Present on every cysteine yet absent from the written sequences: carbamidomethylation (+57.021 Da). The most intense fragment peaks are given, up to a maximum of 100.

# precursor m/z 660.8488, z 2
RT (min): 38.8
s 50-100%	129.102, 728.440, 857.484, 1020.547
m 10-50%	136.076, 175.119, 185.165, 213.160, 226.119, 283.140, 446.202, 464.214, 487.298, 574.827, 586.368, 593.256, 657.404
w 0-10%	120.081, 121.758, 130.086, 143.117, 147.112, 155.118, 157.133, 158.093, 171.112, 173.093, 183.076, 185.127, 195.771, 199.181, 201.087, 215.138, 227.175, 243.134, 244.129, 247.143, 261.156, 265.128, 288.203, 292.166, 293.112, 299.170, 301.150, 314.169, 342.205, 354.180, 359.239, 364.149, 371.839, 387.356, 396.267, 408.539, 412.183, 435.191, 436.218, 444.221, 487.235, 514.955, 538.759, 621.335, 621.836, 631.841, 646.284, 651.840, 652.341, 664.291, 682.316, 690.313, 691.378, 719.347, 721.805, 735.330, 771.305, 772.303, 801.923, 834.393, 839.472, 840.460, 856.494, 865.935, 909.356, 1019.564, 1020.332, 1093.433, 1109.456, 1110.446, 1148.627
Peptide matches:
1. GDKYQ(+0.98)AAVQALR | 0.99
Formula: C57H93N17O19 | Theoretical neutral mass: 1319.6834 Da | Mass error: -0.2 ppm | Bonds covered: 10 of 11 | Source protein: Serine hydroxymethyltransferase, cytosolic (SHMT1, P34896) | Stretches of unproven order: G1-D2
Ion assignments: y1 175.119, y2 288.203, y3 359.239, y4 487.298, y5 586.368, y6 657.404, y7 728.440, y8 857.484, y9 1020.547, y10++ 574.827, b3 301.150, b4 464.214, b5 593.256, b6 664.291, b7 735.330, b8 834.393, y1-NH3 158.093, y8-NH3 840.460, b3-H2O 283.140, b4-H2O 446.202, b6-H2O 646.284, a4 436.218, prec-H2O++ 651.840, prec-NH3++ 652.341, internal AV-CO 143.117, internal AL-CO 157.133, internal AV 171.112, internal Q(+0.98)A-CO 173.093, internal AL 185.127, internal Q(+0.98)A 201.087, internal DK 244.129, internal KY 292.166, internal YQ(+0.98) 293.112, internal AVQ 299.170, internal YQ(+0.98)A 364.149, Y immonium 136.076

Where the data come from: Organism of origin: Homo sapiens. Method used for fragmentation: HCD.